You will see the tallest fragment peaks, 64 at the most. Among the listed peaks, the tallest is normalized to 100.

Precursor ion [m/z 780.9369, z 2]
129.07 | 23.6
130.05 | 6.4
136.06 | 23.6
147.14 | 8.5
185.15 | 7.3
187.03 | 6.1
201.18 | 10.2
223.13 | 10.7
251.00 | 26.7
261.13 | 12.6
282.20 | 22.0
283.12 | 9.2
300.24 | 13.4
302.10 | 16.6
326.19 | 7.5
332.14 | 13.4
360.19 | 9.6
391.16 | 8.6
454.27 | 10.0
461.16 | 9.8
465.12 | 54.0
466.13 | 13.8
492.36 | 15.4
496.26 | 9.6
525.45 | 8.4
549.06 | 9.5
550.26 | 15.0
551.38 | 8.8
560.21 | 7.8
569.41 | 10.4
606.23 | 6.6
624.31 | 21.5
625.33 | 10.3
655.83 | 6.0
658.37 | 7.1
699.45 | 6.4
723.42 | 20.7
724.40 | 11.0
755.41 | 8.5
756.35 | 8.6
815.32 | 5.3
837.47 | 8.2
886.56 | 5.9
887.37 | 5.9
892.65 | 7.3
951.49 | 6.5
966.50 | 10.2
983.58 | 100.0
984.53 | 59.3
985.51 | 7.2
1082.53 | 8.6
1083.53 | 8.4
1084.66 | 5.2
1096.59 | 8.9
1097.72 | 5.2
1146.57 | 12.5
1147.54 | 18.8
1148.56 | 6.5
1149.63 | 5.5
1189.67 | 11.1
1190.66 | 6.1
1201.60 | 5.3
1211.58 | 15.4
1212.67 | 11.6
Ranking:
1. YSVDIPLDKAVVNK	confident, 99%
Modified residues: none | Theoretical neutral mass: 1559.8559 Da | Error: +2.1 ppm | Residues whose order the peaks leave open: Y1-S2, L7-D8, K9-V11
Fragment annotation:
m/z 129.07: y1-H2O
m/z 147.14: y1
m/z 223.13: a2
m/z 251.00: b2
m/z 261.13: y2
m/z 332.14: b3-H2O
m/z 360.19: y3
m/z 465.12: b4
m/z 466.13: b4 iso1
m/z 492.36: y9^2
m/z 549.06: y10^2
m/z 550.26: a5
m/z 560.21: b5-H2O
m/z 606.23: y11^2
m/z 655.83: y12^2
m/z 658.37: y6
m/z 755.41: y7-H2O
m/z 756.35: y7-NH3
m/z 886.56: y8
m/z 966.50: y9-NH3
m/z 983.58: y9
m/z 984.53: y9 iso1
m/z 1096.59: y10
m/z 1097.72: y10 iso1
m/z 1201.60: b11
m/z 1211.58: y11
m/z 1212.67: y11 iso1

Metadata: Biological source: Xenopus laevis. Experimental condition: material: egg extract; extract: biotinylated H3.3 N-terminal tail peptide pull-down, streptavidin beads. Proteolysis was carried out with trypsin. MS/MS on Orbitrap Fusion, fragmentation by HCD. The fragment scans are low resolution (about ±0.5 m/z).